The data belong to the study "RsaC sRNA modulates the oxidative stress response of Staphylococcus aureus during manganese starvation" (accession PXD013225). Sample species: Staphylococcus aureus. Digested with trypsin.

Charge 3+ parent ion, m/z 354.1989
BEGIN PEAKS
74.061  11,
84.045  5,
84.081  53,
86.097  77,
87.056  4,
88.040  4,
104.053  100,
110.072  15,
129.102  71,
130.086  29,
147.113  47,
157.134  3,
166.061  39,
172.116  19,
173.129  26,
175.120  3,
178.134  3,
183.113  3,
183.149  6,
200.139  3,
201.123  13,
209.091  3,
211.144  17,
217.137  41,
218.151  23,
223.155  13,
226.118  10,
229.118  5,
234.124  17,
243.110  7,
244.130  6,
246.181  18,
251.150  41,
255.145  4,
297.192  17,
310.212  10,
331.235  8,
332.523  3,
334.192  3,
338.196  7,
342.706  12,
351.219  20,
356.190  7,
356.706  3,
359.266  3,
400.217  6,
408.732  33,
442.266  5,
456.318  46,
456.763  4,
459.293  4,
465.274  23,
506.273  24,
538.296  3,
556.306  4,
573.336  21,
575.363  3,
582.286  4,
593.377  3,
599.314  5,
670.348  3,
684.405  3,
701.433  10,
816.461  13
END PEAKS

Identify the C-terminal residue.
That is lysine (K).

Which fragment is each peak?
y1++ at 74.061, imm(Q-NH3) at 84.045, imm(K-NH3) at 84.081, imm(L/I) at 86.097, imm(N) at 87.056, imm(D) at 88.040, imm(M) at 104.053, y1-H2O at 129.102, y1-NH3 at 130.086, y1 at 147.113, y2-H2O at 200.139, y2-NH3 at 201.123, a2 at 217.137, y2 at 218.151, internal-LD at 229.118, internal-NQ at 243.110, internal-DK at 244.130, y3 at 331.235, y6-NH3++ at 342.706, y6++ at 351.219, y7-NH3++ at 400.217, y7++ at 408.732, y4-NH3 at 442.266, y8-NH3++ at 456.763, y4 at 459.293, y8++ at 465.274, y5-NH3 at 556.306, y5 at 573.336, y6-NH3 at 684.405, y6 at 701.433, y7 at 816.461

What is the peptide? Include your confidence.
1. MLDKNQLAK	0.99

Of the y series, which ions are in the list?
y1, y2, y3, y4, y5, y6, y7 and y8.

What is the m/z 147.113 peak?
The peak at m/z 147.113 is y1: the last residue (K), charge 1+.

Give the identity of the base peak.
m/z 104.053: imm(M), the immonium ion of methionine.